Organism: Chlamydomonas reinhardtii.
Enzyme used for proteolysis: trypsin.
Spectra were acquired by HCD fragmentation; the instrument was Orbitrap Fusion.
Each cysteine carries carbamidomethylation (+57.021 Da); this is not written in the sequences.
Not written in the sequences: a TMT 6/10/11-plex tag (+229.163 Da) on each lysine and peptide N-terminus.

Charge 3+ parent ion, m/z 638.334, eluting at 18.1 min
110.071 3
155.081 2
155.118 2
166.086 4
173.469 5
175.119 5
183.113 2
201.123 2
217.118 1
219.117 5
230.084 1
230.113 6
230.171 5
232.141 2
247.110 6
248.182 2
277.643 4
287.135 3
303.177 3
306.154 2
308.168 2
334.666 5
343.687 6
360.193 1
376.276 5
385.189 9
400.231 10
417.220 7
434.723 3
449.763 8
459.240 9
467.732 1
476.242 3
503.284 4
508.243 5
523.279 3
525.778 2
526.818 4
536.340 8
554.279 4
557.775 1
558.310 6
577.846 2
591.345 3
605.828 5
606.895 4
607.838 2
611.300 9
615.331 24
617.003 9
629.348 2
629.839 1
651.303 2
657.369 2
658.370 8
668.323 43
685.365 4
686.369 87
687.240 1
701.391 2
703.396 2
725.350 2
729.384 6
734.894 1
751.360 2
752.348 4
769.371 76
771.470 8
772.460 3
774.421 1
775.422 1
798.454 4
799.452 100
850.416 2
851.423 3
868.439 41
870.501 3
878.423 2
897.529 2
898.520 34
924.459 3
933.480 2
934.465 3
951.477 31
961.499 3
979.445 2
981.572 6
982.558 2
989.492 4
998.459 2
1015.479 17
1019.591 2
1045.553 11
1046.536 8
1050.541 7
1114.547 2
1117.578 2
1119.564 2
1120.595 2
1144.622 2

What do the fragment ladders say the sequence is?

The precursor at m/z 638.334 with charge 3+ has a neutral mass of 1911.980 Da.

y series, read from the C-terminus, beginning at water plus a proton (19.018):
y1 175.119: +156.101 = R
y2 232.141: +57.022 = G
y3 303.177: +71.036 = A
y4 417.220: +114.043 = N
y5 554.279: +137.059 = H
y6 611.300: +57.021 = G
y7 668.323: +57.023 = G
y8 769.371: +101.048 = T
y9 868.439: +99.068 = V
y10 1015.479: +147.040 = M(+15.99)
y11 1114.547: +99.068 = V
Last y ion to MH+: 798.44 = a gap, left open

b series (read from the N-terminus; start 1.007, a proton):
b2 459.240: +458.233 = a gap that fits D + N, after taking off the terminal +229.16 (order open)
b3 558.310: +99.070 = V
b4 615.331: +57.021 = G
b5 686.369: +71.038 = A
b6 799.452: +113.083 = L/I
b7 898.520: +99.068 = V
b8 1045.553: +147.033 = M(+15.99)
b9 1144.622: +99.069 = V

Putting the steps together: {458.233}VGALVM[+15.9949]VTGGHNAGR. This is not a full sequence. Leu and Ile weigh the same, so both are written L.

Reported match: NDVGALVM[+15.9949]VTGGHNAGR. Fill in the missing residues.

[+229.1629]-ND weighs 458.233, for the gap of 458.233.
Its calculated mass is 1911.979 Da, and the precursor gives 1911.980.

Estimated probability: 99%
Ion assignments:
- 110.071: imm. H
- 175.119: y1
- 183.113: VT-H2O internal
- 201.123: VT internal
- 219.117: VM[+15.9949]-CO internal
- 230.171: intact tag
- 232.141: y2
- 247.110: VM[+15.9949] internal
- 277.643: y5(2+)
- 303.177: y3
- 306.154: y6(2+)
- 334.666: y7(2+)
- 360.193: LVM[+15.9949] internal
- 385.189: y8(2+)
- 417.220: y4
- 434.723: y9(2+)
- 459.240: b2
- 476.242: y10-CH4SO(2+)
- 508.243: y10(2+)
- 525.778: y11-CH4SO(2+)
- 554.279: y5
- 557.775: y11(2+)
- 558.310: b3
- 611.300: y6
- 615.331: b4
- 617.003: prec-CH4SO(3+)
- 651.303: y7-NH3
- 658.370: a5
- 668.323: y7
- 686.369: b5
- 751.360: y8-H2O
- 752.348: y8-NH3
- 769.371: y8
- 799.452: b6
- 868.439: y9
- 898.520: b7
- 951.477: y10-CH4SO
- 1015.479: y10
- 1045.553: b8
- 1050.541: y11-CH4SO
- 1114.547: y11
- 1144.622: b9